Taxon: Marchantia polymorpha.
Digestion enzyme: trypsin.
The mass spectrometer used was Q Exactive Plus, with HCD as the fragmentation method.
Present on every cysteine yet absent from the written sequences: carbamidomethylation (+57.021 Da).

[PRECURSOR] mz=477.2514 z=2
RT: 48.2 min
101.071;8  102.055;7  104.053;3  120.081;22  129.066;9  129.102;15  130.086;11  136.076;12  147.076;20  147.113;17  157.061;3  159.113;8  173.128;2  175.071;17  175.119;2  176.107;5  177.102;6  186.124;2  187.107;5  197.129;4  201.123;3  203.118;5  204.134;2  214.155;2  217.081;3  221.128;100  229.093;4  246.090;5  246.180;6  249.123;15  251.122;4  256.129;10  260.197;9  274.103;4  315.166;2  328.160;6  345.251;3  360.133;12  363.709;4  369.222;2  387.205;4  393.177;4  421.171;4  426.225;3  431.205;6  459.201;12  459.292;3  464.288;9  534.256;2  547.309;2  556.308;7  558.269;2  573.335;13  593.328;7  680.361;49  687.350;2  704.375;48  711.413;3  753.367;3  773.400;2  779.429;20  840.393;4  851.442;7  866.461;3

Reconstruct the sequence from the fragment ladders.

The precursor m/z of 477.2514 at charge 2+ translates to a neutral mass of 952.488 Da.

Reading the y ions from the C-terminus, with water plus a proton (19.018) as the start:
y1 147.113: +128.095 = K
y2 260.197: +113.084 = L/I
y4 464.288: +204.091 = a mass that would fit F + G
y5 593.328: +129.040 = E
y6 680.361: +87.033 = S
y7 779.429: +99.068 = V
y8 866.461: +87.032 = S
Taking the last y ion from MH+ leaves 87.03 = S

The steps fix SSVSE[204.091]LK, where a mass stands for residues that they leave open. Any L could be I.

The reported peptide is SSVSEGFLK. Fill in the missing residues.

204.091: GF, 204.090 by calculation
Its calculated mass is 952.487 Da, and the precursor gives 952.488.

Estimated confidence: 99%
Fragment annotation: 102.055 is imm E; 120.081 is imm F; 129.102 is y1-H2O; 130.086 is y1-NH3; 147.076 is a2; 147.113 is y1; 157.061 is b2-H2O; 175.071 is b2; 256.129 is b3-H2O; 260.197 is y2; 274.103 is int. SEG; 421.171 is int. SEGF; 464.288 is y4; 593.328 is y5; 680.361 is y6; 779.429 is y7; 866.461 is y8